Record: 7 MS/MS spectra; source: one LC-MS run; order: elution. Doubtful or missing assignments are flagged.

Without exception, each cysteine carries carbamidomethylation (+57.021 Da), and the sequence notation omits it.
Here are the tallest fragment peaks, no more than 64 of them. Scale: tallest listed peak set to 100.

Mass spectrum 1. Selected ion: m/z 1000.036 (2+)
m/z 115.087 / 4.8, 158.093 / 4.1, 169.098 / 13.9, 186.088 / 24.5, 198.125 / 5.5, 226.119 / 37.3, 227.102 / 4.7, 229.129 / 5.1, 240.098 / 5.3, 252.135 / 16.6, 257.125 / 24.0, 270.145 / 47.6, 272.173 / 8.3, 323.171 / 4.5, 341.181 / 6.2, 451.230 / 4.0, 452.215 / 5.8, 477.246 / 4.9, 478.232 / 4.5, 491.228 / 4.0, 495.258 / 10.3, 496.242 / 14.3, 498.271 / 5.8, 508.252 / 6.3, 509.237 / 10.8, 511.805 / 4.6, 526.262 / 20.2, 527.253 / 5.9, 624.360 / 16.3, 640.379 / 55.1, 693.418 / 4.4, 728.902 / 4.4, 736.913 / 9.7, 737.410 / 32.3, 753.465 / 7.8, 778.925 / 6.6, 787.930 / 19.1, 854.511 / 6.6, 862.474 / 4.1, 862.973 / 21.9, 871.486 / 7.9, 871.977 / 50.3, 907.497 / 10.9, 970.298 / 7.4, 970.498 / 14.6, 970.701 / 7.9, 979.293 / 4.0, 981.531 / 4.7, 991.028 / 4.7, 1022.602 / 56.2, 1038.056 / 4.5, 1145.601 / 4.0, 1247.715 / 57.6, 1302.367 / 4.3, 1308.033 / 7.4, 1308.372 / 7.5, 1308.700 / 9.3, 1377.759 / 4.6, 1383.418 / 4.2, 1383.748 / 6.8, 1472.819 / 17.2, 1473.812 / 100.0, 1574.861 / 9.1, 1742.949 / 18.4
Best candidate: NAAPATPQ[+0.9840]PQPATIPASLPR, confident
Assigned peaks:
- y2 +PR, 272.173
- y6, 640.379
- y7 +I, 753.465
- y8 +T, 854.511
- y10 +PA, 1022.602
- y10++, 511.805
- y12 +PQ, 1247.715
- y12++, 624.360
- y14 +PQ[+0.9840], 1473.812
- y14++, 737.410
- y15 +T, 1574.861
- y15++, 787.930
- y17 +PA, 1742.949
- y17++, 871.977
- y18++ +A, 907.497
- b2 +NA, 186.088
- b3 +A, 257.125
- b6 +PAT, 526.262
- y14-NH3++, 728.902
- y15-H2O++, 778.925
- y17-H2O++, 862.973
- b3-NH3, 240.098
- b6-H2O, 508.252
- b6-NH3, 509.237
- a2, 158.093
- a3, 229.129
- a6, 498.271
- precursor-H2O++, 991.028
- internal AP, 169.098
- internal PQ-CO, 198.125
- internal PQ, 226.119
- internal PQ[+0.9840], 227.102
- internal PAT-H2O, 252.135
- internal PAT, 270.145
- internal PQP, 323.171
- internal APAT, 341.181
- internal PQ[+0.9840]PQ, 452.215
- internal PQPAT, 495.258
- internal PATPQ[+0.9840], 496.242

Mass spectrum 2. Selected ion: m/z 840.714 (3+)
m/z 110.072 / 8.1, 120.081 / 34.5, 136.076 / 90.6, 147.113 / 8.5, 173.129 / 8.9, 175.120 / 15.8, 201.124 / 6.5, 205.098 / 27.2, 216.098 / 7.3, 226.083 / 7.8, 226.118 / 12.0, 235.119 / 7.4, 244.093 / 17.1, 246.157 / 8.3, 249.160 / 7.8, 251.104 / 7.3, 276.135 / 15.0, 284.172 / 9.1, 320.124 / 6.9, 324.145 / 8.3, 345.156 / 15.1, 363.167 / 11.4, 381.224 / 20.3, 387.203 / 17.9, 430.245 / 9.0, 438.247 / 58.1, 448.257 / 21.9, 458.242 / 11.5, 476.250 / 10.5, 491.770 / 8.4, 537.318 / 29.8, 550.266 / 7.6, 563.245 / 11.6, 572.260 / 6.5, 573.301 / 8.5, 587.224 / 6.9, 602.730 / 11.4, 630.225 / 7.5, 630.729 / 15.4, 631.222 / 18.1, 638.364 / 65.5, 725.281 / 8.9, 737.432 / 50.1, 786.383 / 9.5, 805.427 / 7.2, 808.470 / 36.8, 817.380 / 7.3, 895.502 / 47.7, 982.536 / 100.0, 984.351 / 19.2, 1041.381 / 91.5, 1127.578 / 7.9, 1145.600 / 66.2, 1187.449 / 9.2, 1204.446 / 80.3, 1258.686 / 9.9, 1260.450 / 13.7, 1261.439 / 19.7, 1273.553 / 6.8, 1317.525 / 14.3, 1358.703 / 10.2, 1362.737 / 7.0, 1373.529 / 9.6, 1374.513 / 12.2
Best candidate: QSRPCMEEN[+0.9840]ELYSSAVTVGPHK, possible; or QSRPCMEENELYSSAVTVGPHK selected as M+1, unlikely; or Q[+0.9840]SRPCMEENELYSSAVTVGPHK, unlikely
Assigned peaks for the leading candidate:
- y1 +K, 147.113
- y2 +H, 284.172
- y3 +P, 381.224
- y4 +G, 438.247
- y5 +V, 537.318
- y6 +T, 638.364
- y7 +V, 737.432
- y8 +A, 808.470
- y9 +S, 895.502
- y9++, 448.257
- y10 +S, 982.536
- y10++, 491.770
- y11 +Y, 1145.600
- y11++, 573.301
- y12 +L, 1258.686
- b2 +QS, 216.098
- y11-H2O, 1127.578
- internal VT-CO, 173.129
- internal VT, 201.124
- internal PH, 235.119
- internal YS, 251.104
- immonium H, 110.072
- immonium Y, 136.076

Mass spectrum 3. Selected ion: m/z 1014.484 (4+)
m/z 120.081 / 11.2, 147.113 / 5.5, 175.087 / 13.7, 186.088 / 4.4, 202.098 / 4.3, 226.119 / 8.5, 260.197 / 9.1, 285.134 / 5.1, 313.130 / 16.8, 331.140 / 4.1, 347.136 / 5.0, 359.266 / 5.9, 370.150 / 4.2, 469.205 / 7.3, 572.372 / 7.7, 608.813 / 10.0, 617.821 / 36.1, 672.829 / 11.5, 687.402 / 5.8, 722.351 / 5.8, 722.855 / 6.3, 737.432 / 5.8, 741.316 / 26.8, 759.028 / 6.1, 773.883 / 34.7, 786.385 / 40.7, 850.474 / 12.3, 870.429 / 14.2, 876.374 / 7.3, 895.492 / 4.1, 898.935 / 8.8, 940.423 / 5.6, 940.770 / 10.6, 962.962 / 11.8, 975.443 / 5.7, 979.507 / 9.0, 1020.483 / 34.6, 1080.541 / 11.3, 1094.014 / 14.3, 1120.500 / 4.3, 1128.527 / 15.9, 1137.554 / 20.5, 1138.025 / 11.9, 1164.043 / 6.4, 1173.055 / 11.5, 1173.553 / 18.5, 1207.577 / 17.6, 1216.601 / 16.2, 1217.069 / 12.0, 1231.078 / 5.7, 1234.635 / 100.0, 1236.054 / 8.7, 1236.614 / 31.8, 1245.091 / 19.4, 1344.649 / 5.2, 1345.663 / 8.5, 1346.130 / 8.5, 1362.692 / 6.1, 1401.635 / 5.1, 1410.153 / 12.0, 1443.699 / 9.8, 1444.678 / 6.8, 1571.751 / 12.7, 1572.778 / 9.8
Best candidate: QATADRDPAGLQ[+0.9840]HVQPAGQDFSASGWQPGTEYDNVVLK, unlikely; or Q[+0.9840]ATADRDPAGLQHVQPAGQDFSASGWQPGTEYDNVVLK, unlikely; or QATADRDPAGLQHVQPAGQ[+0.9840]DFSASGWQPGTEYDNVVLK, unlikely; or QATADRDPAGLQHVQ[+0.9840]PAGQDFSASGWQPGTEYDNVVLK, unlikely
Assigned peaks for the leading candidate:
- y1 +K, 147.113
- y2 +L, 260.197
- y3 +V, 359.266
- y5 +NV, 572.372
- y6 +D, 687.402
- y7 +Y, 850.474
- y8 +E, 979.507
- y11 +PGT, 1234.635
- y11++, 617.821
- y12 +Q, 1362.692
- y11-H2O++, 608.813
- y12-NH3, 1345.663
- b5-H2O, 469.205
- b7-NH3, 741.316
- b12-H2O, 1207.577
- b14-H2O, 1443.699
- b14-NH3, 1444.678
- b14-H2O++, 722.351
- b15-H2O, 1571.751
- b15-H2O++, 786.385
- b17-H2O++, 870.429
- b18-H2O++, 898.935
- b19-H2O++, 962.962
- b20-H2O++, 1020.483
- b21-H2O++, 1094.014
- b22-NH3++, 1138.025
- b23-H2O++, 1173.055
- b23-NH3++, 1173.553
- b24-NH3++, 1217.069
- internal GQ, 186.088
- internal QP, 226.119
- internal SGW-H2O, 313.130
- internal SGW, 331.140
- immonium F, 120.081
- b14-H2O++ isotope, 722.855

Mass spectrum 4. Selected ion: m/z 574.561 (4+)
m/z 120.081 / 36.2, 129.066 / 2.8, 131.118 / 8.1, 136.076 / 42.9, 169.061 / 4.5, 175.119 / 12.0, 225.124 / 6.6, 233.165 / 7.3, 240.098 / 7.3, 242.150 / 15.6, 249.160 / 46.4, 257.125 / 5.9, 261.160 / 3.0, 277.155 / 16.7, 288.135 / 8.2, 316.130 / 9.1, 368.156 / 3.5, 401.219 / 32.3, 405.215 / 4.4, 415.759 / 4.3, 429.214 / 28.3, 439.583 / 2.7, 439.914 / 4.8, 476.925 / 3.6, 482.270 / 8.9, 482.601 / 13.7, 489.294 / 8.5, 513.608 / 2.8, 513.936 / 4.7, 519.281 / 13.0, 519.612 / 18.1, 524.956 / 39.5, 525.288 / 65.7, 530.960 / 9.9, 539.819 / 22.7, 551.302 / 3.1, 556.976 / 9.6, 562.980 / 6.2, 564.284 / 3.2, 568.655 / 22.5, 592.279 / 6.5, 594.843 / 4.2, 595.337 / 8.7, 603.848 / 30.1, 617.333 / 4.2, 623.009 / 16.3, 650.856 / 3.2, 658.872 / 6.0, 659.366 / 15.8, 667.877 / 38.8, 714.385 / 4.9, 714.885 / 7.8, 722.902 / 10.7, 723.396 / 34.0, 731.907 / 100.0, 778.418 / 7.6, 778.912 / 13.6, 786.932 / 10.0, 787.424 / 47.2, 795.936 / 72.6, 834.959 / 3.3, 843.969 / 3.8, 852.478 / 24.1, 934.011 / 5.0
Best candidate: [-17.0265]-QGFLYLQQQQTFGKKWRR, confident
Assigned peaks:
- y1 +R, 175.119
- y6++, 415.759
- y7++ +F, 489.294
- y8++ +T, 539.819
- y9++ +Q, 603.848
- y10++ +Q, 667.877
- y11++ +Q, 731.907
- y12++ +Q, 795.936
- y12+++, 530.960
- y13++ +L, 852.478
- y13+++, 568.655
- y14++ +Y, 934.011
- y14+++, 623.009
- b2 +[-17.0265]-QG, 169.061
- b3 +F, 316.130
- b4 +L, 429.214
- b5 +Y, 592.279
- y9-H2O++, 594.843
- y9-NH3++, 595.337
- y10-H2O++, 658.872
- y10-NH3++, 659.366
- y11-H2O++, 722.902
- y11-NH3++, 723.396
- y12-H2O++, 786.932
- y12-NH3++, 787.424
- y13-NH3++, 843.969
- a3, 288.135
- a4, 401.219
- a5, 564.284
- internal FL-CO, 233.165
- internal LQ, 242.150
- internal LY-CO, 249.160
- internal QQ, 257.125
- internal FL, 261.160
- internal LY, 277.155
- internal YLQ, 405.215
- immonium F, 120.081
- immonium Y, 136.076

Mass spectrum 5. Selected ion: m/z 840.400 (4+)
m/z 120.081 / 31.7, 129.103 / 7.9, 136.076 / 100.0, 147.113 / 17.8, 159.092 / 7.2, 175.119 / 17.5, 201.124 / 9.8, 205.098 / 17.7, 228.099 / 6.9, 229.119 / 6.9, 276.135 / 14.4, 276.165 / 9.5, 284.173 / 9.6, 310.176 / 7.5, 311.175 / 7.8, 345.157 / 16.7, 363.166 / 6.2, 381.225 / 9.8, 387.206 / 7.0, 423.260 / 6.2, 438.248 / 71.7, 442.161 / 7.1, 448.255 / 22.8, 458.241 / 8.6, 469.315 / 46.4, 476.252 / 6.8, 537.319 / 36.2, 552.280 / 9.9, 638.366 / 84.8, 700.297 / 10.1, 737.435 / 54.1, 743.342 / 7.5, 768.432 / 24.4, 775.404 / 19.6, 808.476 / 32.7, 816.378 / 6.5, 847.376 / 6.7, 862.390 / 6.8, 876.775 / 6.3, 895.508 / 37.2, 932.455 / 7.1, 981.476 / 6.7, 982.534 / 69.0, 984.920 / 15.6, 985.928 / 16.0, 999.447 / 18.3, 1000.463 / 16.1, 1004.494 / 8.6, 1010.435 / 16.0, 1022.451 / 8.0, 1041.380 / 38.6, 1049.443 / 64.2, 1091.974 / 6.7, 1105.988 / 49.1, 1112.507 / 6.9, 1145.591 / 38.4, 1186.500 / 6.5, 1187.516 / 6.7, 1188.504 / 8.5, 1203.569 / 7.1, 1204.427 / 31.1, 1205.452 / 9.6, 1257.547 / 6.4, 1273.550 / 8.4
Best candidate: [+42.0106]-ELSGPEGKQSRPCMEENELYSSAVTVGPHK, probable
Assigned peaks:
- y1 +K, 147.113
- y2 +H, 284.173
- y3 +P, 381.225
- y4 +G, 438.248
- y5 +V, 537.319
- y6 +T, 638.366
- y7 +V, 737.435
- y8 +A, 808.476
- y9 +S, 895.508
- y9++, 448.255
- y10 +S, 982.534
- y11 +Y, 1145.591
- y1-H2O, 129.103
- y6-NH3++, 311.175
- internal LS, 201.124
- immonium Y, 136.076

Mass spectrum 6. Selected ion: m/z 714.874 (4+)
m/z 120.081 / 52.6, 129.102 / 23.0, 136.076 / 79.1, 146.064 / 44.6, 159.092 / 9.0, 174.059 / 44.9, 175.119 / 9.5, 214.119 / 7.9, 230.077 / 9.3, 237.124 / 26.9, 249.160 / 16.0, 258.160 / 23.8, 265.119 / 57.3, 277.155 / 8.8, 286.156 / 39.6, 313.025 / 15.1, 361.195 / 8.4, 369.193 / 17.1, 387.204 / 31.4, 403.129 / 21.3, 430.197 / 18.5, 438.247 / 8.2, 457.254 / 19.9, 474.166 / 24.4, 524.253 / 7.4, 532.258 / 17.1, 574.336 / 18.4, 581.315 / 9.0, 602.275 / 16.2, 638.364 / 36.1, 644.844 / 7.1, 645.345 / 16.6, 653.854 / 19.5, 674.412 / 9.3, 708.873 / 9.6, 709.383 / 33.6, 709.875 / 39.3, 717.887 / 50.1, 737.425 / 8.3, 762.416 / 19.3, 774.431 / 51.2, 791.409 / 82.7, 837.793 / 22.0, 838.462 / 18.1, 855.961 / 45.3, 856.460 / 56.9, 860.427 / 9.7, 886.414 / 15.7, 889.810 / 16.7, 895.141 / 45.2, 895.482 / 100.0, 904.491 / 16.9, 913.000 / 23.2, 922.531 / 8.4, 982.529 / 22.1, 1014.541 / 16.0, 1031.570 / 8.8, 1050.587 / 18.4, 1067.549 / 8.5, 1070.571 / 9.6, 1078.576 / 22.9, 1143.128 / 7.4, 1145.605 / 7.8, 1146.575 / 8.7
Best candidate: [+42.0106]-MGDGAVKQGFLYLQQQQTFGKKWR, confident
Assigned peaks:
- y1 +R, 175.119
- y2 +W, 361.195
- y5 +GKK, 674.412
- y7 +TF, 922.531
- y8 +Q, 1050.587
- y10++ +QQ, 653.854
- y11++ +Q, 717.887
- y12++ +L, 774.431
- y13++ +Y, 855.961
- y16++ +GFL, 1014.541
- y17++ +Q, 1078.576
- y21+++, 837.793
- y23+++ +GD, 895.141
- b1 +[+42.0106]-M, 174.059
- b4 +GDG, 403.129
- b5 +A, 474.166
- b9, 886.414
- b11 +FL, 1146.575
- y9-NH3++, 581.315
- y10-H2O++, 644.844
- y10-NH3++, 645.345
- y11-H2O++, 708.873
- y11-NH3++, 709.383
- a1, 146.064
- internal GDG, 230.077
- internal LY-CO, 249.160
- internal LY, 277.155
- immonium F, 120.081
- immonium Y, 136.076
- immonium W, 159.092
- y13++ isotope, 856.460
- y23+++ isotope, 895.482

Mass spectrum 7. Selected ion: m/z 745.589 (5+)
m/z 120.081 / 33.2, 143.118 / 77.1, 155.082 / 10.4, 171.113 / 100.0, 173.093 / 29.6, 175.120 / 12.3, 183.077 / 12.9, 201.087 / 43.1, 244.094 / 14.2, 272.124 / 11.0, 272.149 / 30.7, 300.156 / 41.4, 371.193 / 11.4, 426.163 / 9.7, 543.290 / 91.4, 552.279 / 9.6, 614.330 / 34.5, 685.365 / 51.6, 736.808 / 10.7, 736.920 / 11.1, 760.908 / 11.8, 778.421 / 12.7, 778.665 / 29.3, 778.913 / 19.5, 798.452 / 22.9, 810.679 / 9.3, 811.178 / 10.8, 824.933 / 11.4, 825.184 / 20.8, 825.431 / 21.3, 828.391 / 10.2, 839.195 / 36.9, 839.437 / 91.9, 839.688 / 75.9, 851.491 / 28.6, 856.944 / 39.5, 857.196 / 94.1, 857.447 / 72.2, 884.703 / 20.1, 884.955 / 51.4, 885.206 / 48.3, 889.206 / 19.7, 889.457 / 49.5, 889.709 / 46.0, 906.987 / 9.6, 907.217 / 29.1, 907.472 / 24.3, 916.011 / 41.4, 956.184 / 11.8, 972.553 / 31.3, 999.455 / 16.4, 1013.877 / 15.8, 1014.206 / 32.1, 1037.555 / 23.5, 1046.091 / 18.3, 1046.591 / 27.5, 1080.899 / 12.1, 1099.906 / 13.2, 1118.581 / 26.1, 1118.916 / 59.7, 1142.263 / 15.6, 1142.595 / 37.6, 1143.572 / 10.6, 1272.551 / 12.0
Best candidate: VAEAGGEASSPRDTSAFFLETKERLYLLAAPAAER, probable
Assigned peaks:
- y1 +R, 175.120
- y5, 543.290
- y5++, 272.149
- y6 +A, 614.330
- y7 +A, 685.365
- y8 +L, 798.452
- y13++, 736.920
- y15++ +TK, 851.491
- y16++ +E, 916.011
- y17++ +L, 972.553
- y18++ +F, 1046.091
- y27+++, 1013.877
- y28+++ +A, 1037.555
- y31+++ +GGE, 1118.581
- y32+++ +A, 1142.263
- b2 +VA, 171.113
- b3 +E, 300.156
- b4 +A, 371.193
- a2, 143.118
- internal GGE, 244.094
- internal AEA, 272.124
- immonium F, 120.081
- y27+++ isotope, 1014.206
- y18++ isotope, 1046.591
- y31+++ isotope, 1118.916
- y32+++ isotope, 1142.595

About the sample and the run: The sample is from Homo sapiens. The protein sample was treated with trypsin for digestion. Note that fragmentation was by HCD.